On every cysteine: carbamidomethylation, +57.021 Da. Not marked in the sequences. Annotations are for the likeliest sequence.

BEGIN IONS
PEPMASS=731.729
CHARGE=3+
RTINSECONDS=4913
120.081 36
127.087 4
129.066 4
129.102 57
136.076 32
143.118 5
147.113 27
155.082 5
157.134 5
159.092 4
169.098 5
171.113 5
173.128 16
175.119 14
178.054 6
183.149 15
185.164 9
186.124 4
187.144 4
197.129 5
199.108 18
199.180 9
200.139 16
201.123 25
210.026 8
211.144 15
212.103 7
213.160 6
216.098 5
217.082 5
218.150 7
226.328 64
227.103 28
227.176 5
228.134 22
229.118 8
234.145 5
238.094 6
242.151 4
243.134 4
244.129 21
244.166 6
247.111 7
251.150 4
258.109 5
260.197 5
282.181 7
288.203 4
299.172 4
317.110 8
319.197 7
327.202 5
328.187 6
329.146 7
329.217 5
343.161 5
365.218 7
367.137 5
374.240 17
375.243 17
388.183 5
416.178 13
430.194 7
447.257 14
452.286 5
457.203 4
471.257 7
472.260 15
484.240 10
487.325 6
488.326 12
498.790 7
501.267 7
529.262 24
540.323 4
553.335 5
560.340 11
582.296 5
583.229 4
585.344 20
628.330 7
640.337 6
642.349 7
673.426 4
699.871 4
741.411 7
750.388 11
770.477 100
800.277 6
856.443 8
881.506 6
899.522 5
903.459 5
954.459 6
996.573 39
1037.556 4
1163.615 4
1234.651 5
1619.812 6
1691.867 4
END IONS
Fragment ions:
y7+	770.477
y1-H2O+	129.102
y9+	996.573
y1+	147.113
b2+	201.123
b5+	529.262
a2+	173.128
y2-H2O+	200.139
y4+	447.257
SDNV internal	416.178
y5+	560.340
SDN internal	317.110
b8+	856.443
y9++	498.790
y2+	218.150
DNV internal	329.146
b4+	430.194
b6+	642.349
y3+	319.197
a5+	501.267
b7+	741.411
y8-H2O+	881.506
LVD internal	328.187
PLIQ internal	452.286
DIN internal	343.161
PLIQT internal	553.335
NVL internal	327.202
y8+	899.522
DINN internal	457.203
y6+	673.426
Hits: {"ISDNVLVDINNPEPLIQTAK": "99%"}
Formula: C96H161N25O33
Calculated monoisotopic mass: 2192.1689 Da
Explained intensity: 41%
Observed mass: 2192.165 Da
Residues the ladder does not order: I1-S2, D3-N4, I9-N11

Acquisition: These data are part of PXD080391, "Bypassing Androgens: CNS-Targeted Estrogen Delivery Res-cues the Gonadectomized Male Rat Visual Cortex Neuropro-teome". The sample comes from Rattus norvegicus. Visual cortex homogenized in 8 M urea, reduced, alkylated, trypsin digested, C18 cleanup; nanoLC on PepMap Neo C18 with Orbitrap Exploris 480, positive mode, DDA (90 min gradient) and DIA (60 min, variable 8 m/z windows). Recorded for this sample: strain: Brown Norway; material: visual cortex. Proteins were proteolysed with trypsin. The instrument was Orbitrap Exploris 480.